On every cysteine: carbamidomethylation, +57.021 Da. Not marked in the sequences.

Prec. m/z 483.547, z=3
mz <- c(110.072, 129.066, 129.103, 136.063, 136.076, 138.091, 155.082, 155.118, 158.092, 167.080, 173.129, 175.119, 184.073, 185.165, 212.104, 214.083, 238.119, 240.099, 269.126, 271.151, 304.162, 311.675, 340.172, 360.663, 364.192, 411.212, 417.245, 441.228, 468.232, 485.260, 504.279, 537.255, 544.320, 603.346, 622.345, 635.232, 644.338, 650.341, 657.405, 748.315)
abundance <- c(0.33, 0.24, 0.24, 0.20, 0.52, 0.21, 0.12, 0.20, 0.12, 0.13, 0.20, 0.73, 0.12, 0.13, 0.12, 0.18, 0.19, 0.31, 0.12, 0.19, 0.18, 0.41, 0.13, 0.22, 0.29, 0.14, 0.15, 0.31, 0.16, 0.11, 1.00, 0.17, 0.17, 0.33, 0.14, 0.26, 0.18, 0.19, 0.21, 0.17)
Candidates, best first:
  RNS[+79.9663]AGS[+79.9663]IVSIER | 99%
Molecular formula: C52H95N19O25P2
Protein match: Nucleoporin NUP188 (NCU00199, Q7RXM6)
Residues: 458-469
Peak labels:
| m/z | ion |
|---|---|
| 158.092 | y1-NH3 |
| 175.119 | y1 |
| 271.151 | b2 |
| 304.162 | y2 |
| 340.172 | b3-H3PO4 |
| 411.212 | b4-H3PO4 |
| 417.245 | y3 |
| 468.232 | b5-H3PO4 |
| 504.279 | y4 |
| 603.346 | y5 |
| 635.232 | b6-H3PO4 |
| 748.315 | b7-H3PO4 |

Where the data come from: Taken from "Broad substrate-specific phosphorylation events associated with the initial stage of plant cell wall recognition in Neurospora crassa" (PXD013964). This one is from Neurospora crassa. The peptides result from digestion with trypsin. Mass spectrometer used: Q Exactive.